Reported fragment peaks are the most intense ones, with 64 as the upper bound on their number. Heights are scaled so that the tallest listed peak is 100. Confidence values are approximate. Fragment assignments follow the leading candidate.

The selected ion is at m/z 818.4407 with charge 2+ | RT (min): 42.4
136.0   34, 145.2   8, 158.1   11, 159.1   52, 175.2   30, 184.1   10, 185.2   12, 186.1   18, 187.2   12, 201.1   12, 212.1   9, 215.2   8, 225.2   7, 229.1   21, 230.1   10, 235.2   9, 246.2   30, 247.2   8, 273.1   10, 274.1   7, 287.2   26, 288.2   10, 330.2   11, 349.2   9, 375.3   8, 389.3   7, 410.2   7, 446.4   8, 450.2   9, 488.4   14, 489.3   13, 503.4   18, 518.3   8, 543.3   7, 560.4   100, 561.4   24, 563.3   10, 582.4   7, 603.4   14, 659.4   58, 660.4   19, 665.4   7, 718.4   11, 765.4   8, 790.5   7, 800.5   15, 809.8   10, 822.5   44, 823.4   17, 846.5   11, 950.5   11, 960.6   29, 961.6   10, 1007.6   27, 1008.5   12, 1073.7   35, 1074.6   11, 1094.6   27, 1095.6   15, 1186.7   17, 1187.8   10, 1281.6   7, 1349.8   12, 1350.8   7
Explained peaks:
* 175.2 = y1 +R
* 389.3 = y3 +LT
* 488.4 = y4 +V
* 603.4 = y5 +D
* 718.4 = y6 +D
* 846.5 = y7 +K
* 960.6 = y8 +N
* 1073.7 = y9 +L
* 1186.7 = y10 +L
* 1349.8 = y11 +Y
* 159.1 = b2 +TG
* 287.2 = b3 +Q
* 450.2 = b4 +Y
* 563.3 = b5 +L
* 790.5 = b7 +LN
* 158.1 = y1-NH3
* 659.4 = b6-NH3
* 809.8 = precursor-H2O++
* 136.0 = Imm-Y
* 660.4 = b6-NH3 isotope
* 961.6 = y8 isotope
* 1074.6 = y9 isotope
* 1187.8 = y10 isotope
* 1350.8 = y11 isotope
Top hit: TGQYLLNKDDVLTR
Estimated confidence: 0.99
Matched intensity: 43%; Backbone bonds with an ion: 11 of 13; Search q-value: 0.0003; Measured neutral mass: 1634.867 Da; Residues the ladder does not order: T1-G2, L12-T13

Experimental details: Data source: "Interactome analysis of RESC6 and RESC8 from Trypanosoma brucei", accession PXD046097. Species sampled: Trypanosoma brucei. Experimental condition: strain: procyclic form 29-13; material: mitochondrial extract; extract: streptavidin pulldown of biotinylated proteins; genotype: RESC6-TurboID, RESC14 RNAi. The protease here was trypsin. Spectra were recorded on Orbitrap Fusion Lumos using HCD fragmentation. Fragment masses are of low resolution, good to about 0.5 m/z.